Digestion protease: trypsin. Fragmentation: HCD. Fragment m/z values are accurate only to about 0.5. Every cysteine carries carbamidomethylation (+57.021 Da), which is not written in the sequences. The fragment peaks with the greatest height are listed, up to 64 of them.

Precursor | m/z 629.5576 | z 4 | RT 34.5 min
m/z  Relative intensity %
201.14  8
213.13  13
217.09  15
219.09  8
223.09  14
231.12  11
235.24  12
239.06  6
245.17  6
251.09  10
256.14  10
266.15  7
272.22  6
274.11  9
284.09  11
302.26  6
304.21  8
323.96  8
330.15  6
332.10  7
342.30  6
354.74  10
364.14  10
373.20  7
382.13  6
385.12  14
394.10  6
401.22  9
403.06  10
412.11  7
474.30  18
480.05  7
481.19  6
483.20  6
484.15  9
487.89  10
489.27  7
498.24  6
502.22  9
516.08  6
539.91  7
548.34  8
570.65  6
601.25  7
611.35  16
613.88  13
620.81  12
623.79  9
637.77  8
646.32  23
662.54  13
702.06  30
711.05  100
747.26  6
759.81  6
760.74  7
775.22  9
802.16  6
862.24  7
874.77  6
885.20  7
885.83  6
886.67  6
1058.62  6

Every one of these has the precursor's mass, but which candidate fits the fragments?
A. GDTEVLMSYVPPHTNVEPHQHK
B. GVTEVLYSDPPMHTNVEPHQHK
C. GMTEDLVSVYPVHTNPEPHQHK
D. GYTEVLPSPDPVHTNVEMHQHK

Option A. How many b and y ions match? 18 for A, 10 for B, 11 for C and 5 for D.

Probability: 99%
Peaks accounted for: y_12++ 711.05 | b_19+++ or y_12-H2O++ 702.06 | y_5 646.32 | b_4-H2O 385.12 | y_10++ 613.88 | y_11++ 662.54 | y_2 284.09 | b_4 403.06 | b_3-H2O 256.14 | y_6 775.22 | b_3 274.11 | b_5 502.22 | b_5-H2O 484.15 | b_10++ 548.34 | y_2-H2O 266.15 | y_3 412.11